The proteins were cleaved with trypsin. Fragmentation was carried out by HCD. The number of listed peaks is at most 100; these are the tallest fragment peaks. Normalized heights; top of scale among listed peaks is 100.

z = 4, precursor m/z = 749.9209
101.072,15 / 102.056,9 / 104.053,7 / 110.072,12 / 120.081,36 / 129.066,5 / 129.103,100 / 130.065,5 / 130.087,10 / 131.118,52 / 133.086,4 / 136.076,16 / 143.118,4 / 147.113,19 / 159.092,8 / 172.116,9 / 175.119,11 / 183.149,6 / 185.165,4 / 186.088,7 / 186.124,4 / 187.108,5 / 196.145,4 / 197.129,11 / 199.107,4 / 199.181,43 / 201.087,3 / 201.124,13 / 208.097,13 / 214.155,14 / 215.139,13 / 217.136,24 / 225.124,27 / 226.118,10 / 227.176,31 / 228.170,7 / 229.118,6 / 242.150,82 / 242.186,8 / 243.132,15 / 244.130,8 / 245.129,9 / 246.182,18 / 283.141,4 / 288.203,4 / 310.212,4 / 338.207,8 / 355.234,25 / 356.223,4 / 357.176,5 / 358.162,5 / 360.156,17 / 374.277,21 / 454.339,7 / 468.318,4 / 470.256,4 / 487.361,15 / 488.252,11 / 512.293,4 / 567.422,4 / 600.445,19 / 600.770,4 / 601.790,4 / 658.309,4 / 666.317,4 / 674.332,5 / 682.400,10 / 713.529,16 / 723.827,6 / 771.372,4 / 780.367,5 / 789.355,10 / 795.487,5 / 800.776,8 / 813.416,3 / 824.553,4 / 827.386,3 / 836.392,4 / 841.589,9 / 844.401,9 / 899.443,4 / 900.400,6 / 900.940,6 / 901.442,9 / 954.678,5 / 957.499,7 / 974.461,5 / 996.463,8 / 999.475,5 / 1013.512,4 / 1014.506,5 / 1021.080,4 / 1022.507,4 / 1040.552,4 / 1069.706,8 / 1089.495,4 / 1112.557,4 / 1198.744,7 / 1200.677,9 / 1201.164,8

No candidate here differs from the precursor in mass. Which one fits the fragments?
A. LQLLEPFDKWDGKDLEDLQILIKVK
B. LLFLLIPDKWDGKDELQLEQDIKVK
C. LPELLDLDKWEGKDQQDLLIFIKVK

LQLLEPFDKWDGKDLEDLQILIKVK, option A.

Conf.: 99%
Fragment assignments:
ion	m/z
y1-18	129.103
b2	242.150
immonium F	120.081
b2-17	225.124
b3	355.234
y3	374.277
y1	147.113
y5	600.445
y2	246.182
internal PFD	360.156
y6	713.529
immonium Q	101.072
y4	487.361
a2	214.155
internal PFDK	488.252
internal PFDKWD	789.355
y1-17	130.087
immonium E	102.056
y7	841.589
b3-17	338.207
y9	1069.706
y20^3+	800.776
immonium W	159.092
y2-18	228.170
internal LIKV	454.339
y10	1198.744
internal PFDKW	674.332
y8	954.678
internal DLE	358.162
internal DLQ	357.176
y17^2+	1021.080
b4	468.318